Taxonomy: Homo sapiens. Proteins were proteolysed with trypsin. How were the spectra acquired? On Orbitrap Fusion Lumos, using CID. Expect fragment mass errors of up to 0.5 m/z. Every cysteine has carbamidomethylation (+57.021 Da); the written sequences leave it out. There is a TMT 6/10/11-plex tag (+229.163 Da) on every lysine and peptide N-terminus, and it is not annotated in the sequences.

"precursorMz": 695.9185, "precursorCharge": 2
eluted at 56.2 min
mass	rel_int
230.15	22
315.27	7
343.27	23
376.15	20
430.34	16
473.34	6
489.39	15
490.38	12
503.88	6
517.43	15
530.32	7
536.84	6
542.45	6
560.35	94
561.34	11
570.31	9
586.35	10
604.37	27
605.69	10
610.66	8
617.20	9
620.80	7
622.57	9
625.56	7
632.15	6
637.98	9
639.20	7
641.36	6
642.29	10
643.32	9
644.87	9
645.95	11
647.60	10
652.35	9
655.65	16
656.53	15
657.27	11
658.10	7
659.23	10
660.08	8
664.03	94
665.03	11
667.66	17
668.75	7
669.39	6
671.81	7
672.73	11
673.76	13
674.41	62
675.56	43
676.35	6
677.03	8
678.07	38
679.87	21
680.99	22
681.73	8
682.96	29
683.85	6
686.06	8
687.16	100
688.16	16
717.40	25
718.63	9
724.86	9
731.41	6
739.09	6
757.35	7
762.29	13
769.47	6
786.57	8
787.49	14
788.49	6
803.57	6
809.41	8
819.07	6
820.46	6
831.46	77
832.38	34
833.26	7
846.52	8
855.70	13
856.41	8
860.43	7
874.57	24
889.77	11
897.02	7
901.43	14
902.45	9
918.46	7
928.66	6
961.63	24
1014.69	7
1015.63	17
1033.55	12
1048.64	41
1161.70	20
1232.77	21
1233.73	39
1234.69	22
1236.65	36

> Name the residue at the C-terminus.
K (lysine).

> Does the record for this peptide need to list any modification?
No, none.

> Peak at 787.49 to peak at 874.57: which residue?
Delta = 87.08; match: serine (S) (residue mass 87.03).

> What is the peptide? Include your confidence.
LSSSLNPSK (prob. 0.99)

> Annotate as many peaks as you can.
687.16 → precursor-H2O^2
560.35 → y3
831.46 → b6
674.41 → y4
1048.64 → y8
832.38 → b6 13C
604.37 → b4
717.40 → b5
874.57 → y6
961.63 → y7
343.27 → b1
376.15 → y1
1015.63 → b8
430.34 → b2
489.39 → a3
517.43 → b3
787.49 → y5
561.34 → y3 13C
586.35 → b4-H2O
315.27 → a1
803.57 → a6
542.45 → y3-H2O
928.66 → b7
769.47 → y5-H2O
788.49 → y5 13C